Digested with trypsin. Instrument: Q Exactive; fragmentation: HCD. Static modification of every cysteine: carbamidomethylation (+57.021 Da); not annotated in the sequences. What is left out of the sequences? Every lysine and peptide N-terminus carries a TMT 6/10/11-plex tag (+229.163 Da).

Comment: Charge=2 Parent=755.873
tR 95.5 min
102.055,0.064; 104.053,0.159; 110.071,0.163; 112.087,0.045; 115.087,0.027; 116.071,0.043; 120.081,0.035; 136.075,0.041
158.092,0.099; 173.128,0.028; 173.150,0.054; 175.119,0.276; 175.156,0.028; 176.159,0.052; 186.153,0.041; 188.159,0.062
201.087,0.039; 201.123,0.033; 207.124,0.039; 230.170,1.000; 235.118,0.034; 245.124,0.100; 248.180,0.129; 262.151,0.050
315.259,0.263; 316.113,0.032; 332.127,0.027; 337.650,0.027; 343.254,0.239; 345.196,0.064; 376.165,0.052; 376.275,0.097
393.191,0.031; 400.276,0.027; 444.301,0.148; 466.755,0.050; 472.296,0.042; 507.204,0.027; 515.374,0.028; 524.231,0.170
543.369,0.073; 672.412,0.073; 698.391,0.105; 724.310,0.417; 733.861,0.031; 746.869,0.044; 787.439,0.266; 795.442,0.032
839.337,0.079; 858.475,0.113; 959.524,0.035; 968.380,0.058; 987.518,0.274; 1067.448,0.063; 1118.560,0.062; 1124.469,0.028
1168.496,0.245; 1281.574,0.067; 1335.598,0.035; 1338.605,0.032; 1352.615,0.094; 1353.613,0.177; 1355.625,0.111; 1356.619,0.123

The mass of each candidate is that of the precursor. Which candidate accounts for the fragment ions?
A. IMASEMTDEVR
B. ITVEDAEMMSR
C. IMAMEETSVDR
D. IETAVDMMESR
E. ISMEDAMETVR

Answer: B

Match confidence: confident
Peak annotations: 102.055 imm(E), 104.053 imm(M), 112.087 imm(R-17), 158.092 y1-17, 173.128 int. TV-28, 175.119 y1, 201.087 int. AE, 201.123 int. TV, 230.170 tag ion, 245.124 y2-17, 262.151 y2, 315.259 a1, 316.113 int. EDA, 332.127 int. AEM, 343.254 b1, 376.165 y3-17, 393.191 y3, 444.301 b2, 507.204 y4-17, 515.374 a3, 524.231 y4, 543.369 b3, 672.412 b4, 724.310 y6, 746.869 prec-18(2+), 787.439 b5, 839.337 y7, 858.475 b6, 959.524 a7, 968.380 y8, 987.518 b7, 1067.448 y9, 1118.560 b8, 1168.496 y10